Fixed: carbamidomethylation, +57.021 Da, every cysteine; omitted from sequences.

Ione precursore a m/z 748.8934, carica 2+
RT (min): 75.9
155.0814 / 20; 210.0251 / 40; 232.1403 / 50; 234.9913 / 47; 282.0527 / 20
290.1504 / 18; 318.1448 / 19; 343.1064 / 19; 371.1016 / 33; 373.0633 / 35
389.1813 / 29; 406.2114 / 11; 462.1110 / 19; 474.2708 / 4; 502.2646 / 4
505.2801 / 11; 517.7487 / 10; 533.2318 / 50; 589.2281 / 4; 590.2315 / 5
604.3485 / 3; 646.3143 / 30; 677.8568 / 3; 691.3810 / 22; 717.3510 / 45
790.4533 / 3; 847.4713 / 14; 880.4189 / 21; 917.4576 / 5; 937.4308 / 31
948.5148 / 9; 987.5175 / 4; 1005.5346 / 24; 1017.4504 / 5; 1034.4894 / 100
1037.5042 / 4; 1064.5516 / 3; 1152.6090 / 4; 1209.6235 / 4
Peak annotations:
y3 +QMK: 406.2114
y4 +V: 505.2801
y5 +V: 604.3485
y6 +S: 691.3810
y7 +V: 790.4533
y8 +G: 847.4713
y9 +T: 948.5148
y10 +G: 1005.5346
y11 +F: 1152.6090
y12 +G: 1209.6235
y3-NH3: 389.1813
Interpretation: VSTGFGTGVSVVQMK (0.99)
Elemental formula: C65H109N17O21S | Monoisotopic mass: 1495.7705 Da | Precursor error: +1.2 ppm | Species: Salmo salar | Stretches of unproven order: V1-T3, Q13-K15

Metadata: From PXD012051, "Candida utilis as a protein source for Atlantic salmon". In terms of species, the sample is from Salmo salar. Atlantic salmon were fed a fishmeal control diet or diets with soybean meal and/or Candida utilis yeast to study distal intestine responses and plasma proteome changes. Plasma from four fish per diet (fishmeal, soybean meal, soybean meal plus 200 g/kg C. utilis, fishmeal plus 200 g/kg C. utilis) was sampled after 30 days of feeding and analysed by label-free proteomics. Recorded for this sample: material: blood plasma. Digestion was done with trypsin. Source instrument: Q Exactive.